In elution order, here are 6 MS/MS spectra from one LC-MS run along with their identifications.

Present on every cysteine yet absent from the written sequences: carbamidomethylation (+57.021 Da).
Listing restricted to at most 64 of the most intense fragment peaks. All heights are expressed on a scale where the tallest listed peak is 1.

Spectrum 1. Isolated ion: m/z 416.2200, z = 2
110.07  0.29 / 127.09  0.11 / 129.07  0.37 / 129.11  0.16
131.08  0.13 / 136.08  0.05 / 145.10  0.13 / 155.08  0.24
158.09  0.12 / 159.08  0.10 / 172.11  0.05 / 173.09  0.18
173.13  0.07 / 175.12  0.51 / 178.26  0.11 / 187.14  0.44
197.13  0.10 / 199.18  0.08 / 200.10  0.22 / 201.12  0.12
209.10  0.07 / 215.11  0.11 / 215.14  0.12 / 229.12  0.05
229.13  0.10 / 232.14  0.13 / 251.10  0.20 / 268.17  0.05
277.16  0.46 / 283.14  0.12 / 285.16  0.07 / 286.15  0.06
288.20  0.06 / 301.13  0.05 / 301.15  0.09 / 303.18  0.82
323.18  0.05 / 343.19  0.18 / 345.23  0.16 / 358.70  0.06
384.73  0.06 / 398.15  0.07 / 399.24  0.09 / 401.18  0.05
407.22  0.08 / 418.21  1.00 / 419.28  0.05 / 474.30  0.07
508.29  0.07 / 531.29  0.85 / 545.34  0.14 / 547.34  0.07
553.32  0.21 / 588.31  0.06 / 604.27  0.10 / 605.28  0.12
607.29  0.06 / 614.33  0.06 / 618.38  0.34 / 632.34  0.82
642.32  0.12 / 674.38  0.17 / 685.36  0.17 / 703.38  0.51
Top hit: GAATLDAGR
Confidence: 0.99
Precursor error: +1.0 ppm
Share of listed intensity explained: 64%
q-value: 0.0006
Species: Rhizobium etli
Peak annotations: [(129.07, "b2"), (145.10, "AT-CO internal"), (155.08, "AT-H2O internal"), (158.09, "y1-NH3"), (172.11, "a3"), (173.09, "AT internal"), (175.12, "y1"), (187.14, "TL-CO internal"), (197.13, "TL-H2O internal"), (200.10, "b3"), (201.12, "LD-CO internal"), (215.11, "y2-NH3"), (215.14, "TL internal"), (229.12, "LD internal"), (232.14, "y2"), (283.14, "b4-H2O"), (286.15, "y3-NH3"), (301.15, "b4"), (303.18, "y3"), (343.19, "y7-H2O++"), (401.18, "y4-NH3"), (407.22, "prec-H2O++"), (418.21, "y4"), (531.29, "y5"), (614.33, "y6-H2O"), (632.34, "y6"), (685.36, "y7-H2O"), (703.38, "y7")]

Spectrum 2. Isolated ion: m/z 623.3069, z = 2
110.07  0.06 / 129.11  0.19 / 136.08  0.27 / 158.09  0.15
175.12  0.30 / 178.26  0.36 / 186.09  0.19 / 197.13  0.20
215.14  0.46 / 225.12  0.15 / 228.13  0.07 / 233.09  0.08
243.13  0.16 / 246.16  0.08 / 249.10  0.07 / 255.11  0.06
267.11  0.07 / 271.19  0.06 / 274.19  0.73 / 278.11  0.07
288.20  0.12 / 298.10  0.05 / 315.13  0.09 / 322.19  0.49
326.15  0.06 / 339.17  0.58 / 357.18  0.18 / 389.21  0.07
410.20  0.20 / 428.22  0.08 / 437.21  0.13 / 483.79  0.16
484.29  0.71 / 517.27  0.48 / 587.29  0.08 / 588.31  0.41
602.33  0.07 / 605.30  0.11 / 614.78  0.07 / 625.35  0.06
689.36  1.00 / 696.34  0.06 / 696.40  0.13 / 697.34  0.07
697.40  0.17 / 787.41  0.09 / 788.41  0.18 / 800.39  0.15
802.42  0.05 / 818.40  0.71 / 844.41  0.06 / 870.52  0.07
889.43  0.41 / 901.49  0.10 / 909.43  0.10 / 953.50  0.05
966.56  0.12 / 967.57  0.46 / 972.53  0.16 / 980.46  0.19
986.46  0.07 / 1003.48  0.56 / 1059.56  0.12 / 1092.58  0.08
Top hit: ELNAETAGADVR
Confidence: 0.99
Precursor error: -0.4 ppm
Share of listed intensity explained: 55%
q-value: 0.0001
Species: Rhizobium etli
Peak annotations: [(158.09, "y1-NH3"), (175.12, "y1"), (186.09, "NA internal"), (215.14, "a2"), (225.12, "b2-H2O"), (228.13, "LN internal"), (243.13, "b2"), (274.19, "y2"), (315.13, "NAE internal"), (339.17, "b3-H2O"), (357.18, "b3"), (389.21, "y3"), (410.20, "b4-H2O"), (428.22, "b4"), (517.27, "y5"), (588.31, "y6"), (689.36, "y7"), (800.39, "y8-H2O"), (818.40, "y8"), (889.43, "y9"), (986.46, "y10-NH3"), (1003.48, "y10")]

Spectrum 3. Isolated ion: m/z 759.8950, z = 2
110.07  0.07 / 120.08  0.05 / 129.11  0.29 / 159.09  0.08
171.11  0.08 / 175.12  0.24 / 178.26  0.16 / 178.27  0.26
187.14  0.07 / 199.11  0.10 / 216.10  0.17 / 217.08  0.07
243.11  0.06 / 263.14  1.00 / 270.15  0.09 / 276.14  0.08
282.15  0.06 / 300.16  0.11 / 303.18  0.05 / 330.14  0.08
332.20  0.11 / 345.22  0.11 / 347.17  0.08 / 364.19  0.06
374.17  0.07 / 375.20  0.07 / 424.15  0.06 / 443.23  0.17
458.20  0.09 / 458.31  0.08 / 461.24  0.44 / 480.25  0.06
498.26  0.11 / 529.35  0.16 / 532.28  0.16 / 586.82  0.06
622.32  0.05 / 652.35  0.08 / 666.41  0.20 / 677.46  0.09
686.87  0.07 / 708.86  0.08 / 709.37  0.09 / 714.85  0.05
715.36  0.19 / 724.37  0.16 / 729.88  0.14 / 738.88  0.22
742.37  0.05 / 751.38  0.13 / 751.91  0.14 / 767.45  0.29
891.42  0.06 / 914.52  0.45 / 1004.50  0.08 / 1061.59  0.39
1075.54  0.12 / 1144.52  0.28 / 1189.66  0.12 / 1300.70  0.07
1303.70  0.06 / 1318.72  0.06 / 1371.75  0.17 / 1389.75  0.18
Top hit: TNNQFFTHALGLR
Confidence: 0.99
Precursor error: +1.0 ppm
Share of listed intensity explained: 32%
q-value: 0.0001
Species: Rhizobium etli
Peak annotations: [(110.07, "immonium H"), (120.08, "immonium F"), (175.12, "y1"), (216.10, "b2"), (330.14, "b3"), (345.22, "y3"), (458.20, "b4"), (458.31, "y4"), (529.35, "y5"), (586.82, "y10-NH3++"), (652.35, "y11++"), (666.41, "y6"), (709.37, "y12++"), (751.38, "prec-NH3++"), (767.45, "y7"), (914.52, "y8"), (1061.59, "y9"), (1189.66, "y10"), (1303.70, "y11")]

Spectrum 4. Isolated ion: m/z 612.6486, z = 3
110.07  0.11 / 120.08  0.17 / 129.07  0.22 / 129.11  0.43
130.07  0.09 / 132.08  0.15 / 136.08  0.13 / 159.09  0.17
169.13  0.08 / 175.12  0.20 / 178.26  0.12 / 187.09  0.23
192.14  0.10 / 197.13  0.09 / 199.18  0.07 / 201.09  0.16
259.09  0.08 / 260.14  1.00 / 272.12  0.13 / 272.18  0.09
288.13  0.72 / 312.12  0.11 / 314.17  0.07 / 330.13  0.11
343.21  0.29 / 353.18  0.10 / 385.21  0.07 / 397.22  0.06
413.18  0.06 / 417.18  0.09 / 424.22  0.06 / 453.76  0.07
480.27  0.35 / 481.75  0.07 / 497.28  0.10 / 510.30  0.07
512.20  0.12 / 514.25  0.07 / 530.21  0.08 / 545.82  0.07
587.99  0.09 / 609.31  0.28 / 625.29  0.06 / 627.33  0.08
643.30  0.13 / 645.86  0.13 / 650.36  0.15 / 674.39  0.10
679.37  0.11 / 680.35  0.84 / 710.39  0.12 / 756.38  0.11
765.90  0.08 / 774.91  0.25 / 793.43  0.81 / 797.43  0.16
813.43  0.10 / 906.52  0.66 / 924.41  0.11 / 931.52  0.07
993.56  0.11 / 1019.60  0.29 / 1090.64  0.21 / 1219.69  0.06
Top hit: TWEEAEALLIAEHPAR
Confidence: 0.99
Precursor error: +1.4 ppm
Share of listed intensity explained: 66%
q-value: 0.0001
Species: Rhizobium etli
Peak annotations: [(110.07, "immonium H"), (159.09, "immonium W"), (175.12, "y1"), (201.09, "EA internal"), (259.09, "EE internal"), (260.14, "a2"), (272.12, "AEA internal"), (288.13, "b2"), (312.12, "EEA-H2O internal"), (314.17, "EAL internal"), (330.13, "EEA internal"), (343.21, "y3"), (385.21, "AEAL internal"), (397.22, "y7++"), (417.18, "b3"), (453.76, "y8++"), (480.27, "y4"), (510.30, "y9++"), (545.82, "y10++"), (609.31, "y5"), (645.86, "y12++"), (680.35, "y6"), (710.39, "y13++"), (765.90, "y14-H2O++"), (774.91, "y14++"), (793.43, "y7"), (906.52, "y8"), (1019.60, "y9"), (1090.64, "y10"), (1219.69, "y11")]

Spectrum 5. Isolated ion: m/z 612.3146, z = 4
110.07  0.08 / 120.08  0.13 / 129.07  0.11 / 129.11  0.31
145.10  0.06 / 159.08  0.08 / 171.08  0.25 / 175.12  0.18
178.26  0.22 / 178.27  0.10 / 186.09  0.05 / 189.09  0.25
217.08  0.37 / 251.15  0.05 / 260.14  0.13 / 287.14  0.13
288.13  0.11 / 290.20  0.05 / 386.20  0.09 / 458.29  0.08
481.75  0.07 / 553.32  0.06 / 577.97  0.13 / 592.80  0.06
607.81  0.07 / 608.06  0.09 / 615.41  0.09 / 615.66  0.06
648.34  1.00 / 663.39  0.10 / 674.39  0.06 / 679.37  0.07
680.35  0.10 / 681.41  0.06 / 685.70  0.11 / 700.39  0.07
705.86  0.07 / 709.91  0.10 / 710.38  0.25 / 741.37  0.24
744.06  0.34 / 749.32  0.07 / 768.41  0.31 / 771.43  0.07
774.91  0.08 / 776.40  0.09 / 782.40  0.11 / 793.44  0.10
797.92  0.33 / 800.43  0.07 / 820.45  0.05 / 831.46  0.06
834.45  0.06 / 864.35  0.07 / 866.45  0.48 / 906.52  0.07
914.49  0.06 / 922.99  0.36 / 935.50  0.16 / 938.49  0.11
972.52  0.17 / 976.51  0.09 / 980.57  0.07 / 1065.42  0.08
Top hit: TDTGQVIHLADYRPTDFVLER
Confidence: 0.99
Precursor error: +0.2 ppm
Share of listed intensity explained: 58%
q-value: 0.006
Species: Rhizobium etli
Peak annotations: [(110.07, "immonium H"), (120.08, "immonium F"), (159.08, "TG internal"), (175.12, "y1"), (186.09, "GQ internal"), (189.09, "a2"), (217.08, "b2"), (251.15, "IH internal"), (287.14, "y2-NH3"), (386.20, "TGQV internal"), (577.97, "y14+++"), (607.81, "prec-H2O++++"), (608.06, "prec-NH3++++"), (615.66, "y15+++"), (648.34, "y10++"), (663.39, "y5"), (705.86, "y11++"), (710.38, "y18+++"), (741.37, "y12++"), (744.06, "y19+++"), (782.40, "y20+++"), (797.92, "y13++"), (866.45, "y14++"), (922.99, "y15++"), (972.52, "y16++"), (976.51, "y8")]

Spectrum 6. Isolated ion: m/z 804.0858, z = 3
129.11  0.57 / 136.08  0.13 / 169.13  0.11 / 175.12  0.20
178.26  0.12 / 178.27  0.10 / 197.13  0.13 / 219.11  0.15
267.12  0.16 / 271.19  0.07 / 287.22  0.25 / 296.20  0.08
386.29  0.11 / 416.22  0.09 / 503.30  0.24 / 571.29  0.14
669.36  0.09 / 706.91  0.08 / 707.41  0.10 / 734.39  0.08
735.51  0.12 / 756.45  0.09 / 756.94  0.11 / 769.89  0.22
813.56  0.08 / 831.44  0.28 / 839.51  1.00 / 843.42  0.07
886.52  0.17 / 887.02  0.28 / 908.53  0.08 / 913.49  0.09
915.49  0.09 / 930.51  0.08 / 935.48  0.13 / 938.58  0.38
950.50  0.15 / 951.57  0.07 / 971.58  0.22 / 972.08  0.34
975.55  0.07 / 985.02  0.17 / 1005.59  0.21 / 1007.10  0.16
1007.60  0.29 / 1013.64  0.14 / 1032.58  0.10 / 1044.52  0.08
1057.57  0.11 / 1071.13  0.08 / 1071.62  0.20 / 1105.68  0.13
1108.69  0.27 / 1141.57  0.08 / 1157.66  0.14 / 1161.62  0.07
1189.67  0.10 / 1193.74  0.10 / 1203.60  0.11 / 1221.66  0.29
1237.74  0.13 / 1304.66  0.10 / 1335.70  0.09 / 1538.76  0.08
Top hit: GTSPVVLAFPHTGTDVPPAIYDR
Confidence: 0.90
Precursor error: +1.1 ppm
Share of listed intensity explained: 18%
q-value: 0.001
Species: Rhizobium etli
Peak annotations: [(136.08, "immonium Y"), (175.12, "y1"), (416.22, "y7++"), (707.41, "b8-H2O"), (734.39, "y6"), (769.89, "y14++"), (831.44, "y7"), (843.42, "y15++"), (930.51, "y8"), (935.48, "y17++"), (985.02, "y18++"), (1203.60, "y11"), (1304.66, "y12"), (1538.76, "y14")]

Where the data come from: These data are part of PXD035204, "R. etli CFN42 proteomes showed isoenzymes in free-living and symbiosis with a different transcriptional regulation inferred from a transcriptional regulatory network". The sample is from Rhizobium etli CFN 42. Conditions of this sample: strain: CFN42; material: free-living cells; setting: free-living culture; time: 6 h growth; medium: minimal medium with ammonium chloride and succinate. enzyme=trypsin. Data were collected with HCD fragmentation on LTQ.